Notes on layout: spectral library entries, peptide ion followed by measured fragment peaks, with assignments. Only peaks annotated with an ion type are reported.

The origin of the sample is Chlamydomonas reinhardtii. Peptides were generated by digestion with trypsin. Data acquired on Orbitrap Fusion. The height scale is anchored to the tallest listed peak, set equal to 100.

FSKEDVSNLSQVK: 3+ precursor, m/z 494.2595
(120.081 92) = immonium F
(129.102 23) = y1-H2O
(147.113 23) = y1
(345.176 18) = int SKE
(460.204 24) = int SKED
(461.272 100) = y4
(574.356 37) = y5
(607.272 33) = b5
(688.399 60) = y6
(706.340 32) = b6
(775.429 25) = y7
(1020.500 17) = b9
Confidence in the match: 0.99